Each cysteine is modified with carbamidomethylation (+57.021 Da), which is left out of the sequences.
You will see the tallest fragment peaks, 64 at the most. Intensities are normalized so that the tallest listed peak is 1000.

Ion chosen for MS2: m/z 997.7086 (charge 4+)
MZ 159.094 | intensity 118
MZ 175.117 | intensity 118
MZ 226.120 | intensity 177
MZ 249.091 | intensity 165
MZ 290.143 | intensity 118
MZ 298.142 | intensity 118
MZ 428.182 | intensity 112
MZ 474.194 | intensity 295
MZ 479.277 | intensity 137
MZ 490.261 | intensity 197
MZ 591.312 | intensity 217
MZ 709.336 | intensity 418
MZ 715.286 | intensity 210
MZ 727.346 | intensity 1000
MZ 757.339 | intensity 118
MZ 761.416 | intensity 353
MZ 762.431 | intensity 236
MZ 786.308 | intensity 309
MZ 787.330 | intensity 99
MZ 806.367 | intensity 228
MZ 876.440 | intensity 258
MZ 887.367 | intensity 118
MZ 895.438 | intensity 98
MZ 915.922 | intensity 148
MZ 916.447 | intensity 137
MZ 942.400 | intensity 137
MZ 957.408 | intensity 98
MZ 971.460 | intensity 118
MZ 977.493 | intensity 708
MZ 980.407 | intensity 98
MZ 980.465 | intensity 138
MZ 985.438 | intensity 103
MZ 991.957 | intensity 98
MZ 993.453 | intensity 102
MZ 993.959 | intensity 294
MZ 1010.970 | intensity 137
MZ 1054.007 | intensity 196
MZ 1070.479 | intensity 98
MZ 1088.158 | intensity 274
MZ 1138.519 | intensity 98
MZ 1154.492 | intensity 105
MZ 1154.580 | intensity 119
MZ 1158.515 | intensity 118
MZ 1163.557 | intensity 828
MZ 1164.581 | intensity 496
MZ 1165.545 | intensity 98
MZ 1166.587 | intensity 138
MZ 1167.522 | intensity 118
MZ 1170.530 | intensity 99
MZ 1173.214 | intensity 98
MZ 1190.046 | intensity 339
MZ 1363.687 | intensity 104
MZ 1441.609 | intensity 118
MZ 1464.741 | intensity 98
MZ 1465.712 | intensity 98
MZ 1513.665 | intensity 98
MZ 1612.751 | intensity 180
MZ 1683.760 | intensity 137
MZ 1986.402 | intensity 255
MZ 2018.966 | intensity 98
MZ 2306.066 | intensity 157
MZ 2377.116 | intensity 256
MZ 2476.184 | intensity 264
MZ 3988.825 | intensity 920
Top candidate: unidentified
Observed mass: 3986.805 Da

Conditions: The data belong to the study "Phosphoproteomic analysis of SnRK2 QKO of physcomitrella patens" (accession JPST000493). Phosphopeptide analysis by LC-MS/MS on a TripleTOF 5600; identification with Mascot and label-free quantification with Skyline. Conditions of this sample: organism: Physcomitrella patens. Digestion protease: trypsin. Acquisition instrument: TripleTOF 5600.